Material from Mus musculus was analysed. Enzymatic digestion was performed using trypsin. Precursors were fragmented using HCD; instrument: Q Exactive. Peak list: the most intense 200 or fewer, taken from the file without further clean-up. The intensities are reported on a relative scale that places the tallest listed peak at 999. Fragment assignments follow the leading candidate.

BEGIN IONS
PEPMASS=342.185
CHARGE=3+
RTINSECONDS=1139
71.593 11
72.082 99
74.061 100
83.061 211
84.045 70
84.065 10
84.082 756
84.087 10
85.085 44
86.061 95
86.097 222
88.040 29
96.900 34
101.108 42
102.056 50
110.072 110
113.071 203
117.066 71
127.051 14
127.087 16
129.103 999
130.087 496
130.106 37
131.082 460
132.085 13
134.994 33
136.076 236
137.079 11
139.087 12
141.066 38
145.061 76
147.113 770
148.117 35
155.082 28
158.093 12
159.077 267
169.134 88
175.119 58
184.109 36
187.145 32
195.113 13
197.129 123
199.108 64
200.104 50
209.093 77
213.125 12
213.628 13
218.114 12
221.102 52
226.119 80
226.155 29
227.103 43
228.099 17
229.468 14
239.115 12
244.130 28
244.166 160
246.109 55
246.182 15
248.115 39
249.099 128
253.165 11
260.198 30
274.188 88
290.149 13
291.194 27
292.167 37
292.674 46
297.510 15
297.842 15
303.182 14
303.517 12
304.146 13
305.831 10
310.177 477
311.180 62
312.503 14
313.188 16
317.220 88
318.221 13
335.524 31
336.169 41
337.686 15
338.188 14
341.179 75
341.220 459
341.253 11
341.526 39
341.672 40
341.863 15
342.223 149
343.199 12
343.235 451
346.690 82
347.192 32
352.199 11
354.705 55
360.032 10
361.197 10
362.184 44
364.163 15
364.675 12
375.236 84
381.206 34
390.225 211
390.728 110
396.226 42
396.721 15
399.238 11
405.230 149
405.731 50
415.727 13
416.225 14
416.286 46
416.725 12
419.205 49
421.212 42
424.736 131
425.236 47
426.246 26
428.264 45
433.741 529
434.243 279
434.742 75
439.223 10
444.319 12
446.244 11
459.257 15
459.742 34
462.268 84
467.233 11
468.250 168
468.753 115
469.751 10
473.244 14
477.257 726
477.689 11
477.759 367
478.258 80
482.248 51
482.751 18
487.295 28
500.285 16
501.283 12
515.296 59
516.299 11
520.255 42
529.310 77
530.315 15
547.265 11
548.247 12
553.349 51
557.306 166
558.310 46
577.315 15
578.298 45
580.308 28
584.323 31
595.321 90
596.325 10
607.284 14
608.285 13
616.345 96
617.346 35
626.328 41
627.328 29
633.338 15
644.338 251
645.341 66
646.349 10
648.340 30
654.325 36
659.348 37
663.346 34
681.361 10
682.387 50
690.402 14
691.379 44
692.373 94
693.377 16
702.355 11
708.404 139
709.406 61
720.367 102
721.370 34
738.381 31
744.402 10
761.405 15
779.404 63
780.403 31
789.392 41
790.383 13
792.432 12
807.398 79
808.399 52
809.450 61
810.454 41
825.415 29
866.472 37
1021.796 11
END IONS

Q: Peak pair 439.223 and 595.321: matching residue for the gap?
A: Gap: 156.098 | Match: arginine (R) | Residue mass: 156.101

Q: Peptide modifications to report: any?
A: No, none to report.

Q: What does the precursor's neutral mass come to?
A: Applying (m/z − 1.00728) × 3 yields 1023.533 Da.

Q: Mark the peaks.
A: 129.103 is y1-H2O+ | 147.113 is y1+ | 84.082 is immonium K-NH3 | 477.257 is y8++ | 433.741 is y7++ | 130.087 is y1-NH3+ | 310.177 is y2+ | 131.082 is a2+ | 477.759 is y8++ M+1 | 434.243 is y7++ M+1 | 159.077 is b2+ | 136.076 is immonium Y | 86.097 is immonium L/I | 468.250 is y8-H2O++ | 405.230 is y6++ | 708.404 is y5+ | 424.736 is y7-H2O++ | 468.753 is y8-H2O++ M+1 | 74.061 is y1++ | 595.321 is y4+ | 478.258 is y8++ M+2 | 145.061 is internal SG | 434.742 is y7++ M+2 | 117.066 is internal SG-CO | 84.045 is immonium E-H2O | 311.180 is y2+ M+1 | 809.450 is y6+ | 709.406 is y5+ M+1 | 246.109 is internal SGT | 354.705 is y5++ | 405.731 is y6++ M+1 | 102.056 is immonium E | 425.236 is y7-H2O++ M+1 | 428.264 is internal GTLR | 578.298 is y4-NH3+ | 85.085 is immonium K-NH3 M+1 | 691.379 is y5-NH3+ | 421.212 is y3-H2O+ | 101.108 is immonium K | 396.226 is y6-H2O++ | 810.454 is y6+ M+1 | 141.066 is b2-H2O+ | 866.472 is y7+ | 292.167 is y2-H2O+ | 130.106 is y1-H2O+ M+1 | 148.117 is y1+ M+1 | 228.099 is internal SGT-H2O | 500.285 is internal TLRE | 577.315 is y4-H2O+ | 396.721 is y6-NH3++ | 127.051 is internal SG-H2O | 132.085 is a2+ M+1 | 792.432 is y6-NH3+ | 137.079 is immonium Y M+1 | 399.238 is internal LRE | 596.325 is y4+ M+1 | 439.223 is y3+

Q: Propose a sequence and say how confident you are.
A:
* ASGTLREYK (99%)

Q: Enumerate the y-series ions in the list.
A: y1, y2, y3, y4, y5, y6, y7 and y8.

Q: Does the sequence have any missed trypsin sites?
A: Count: 1. Location: after R6.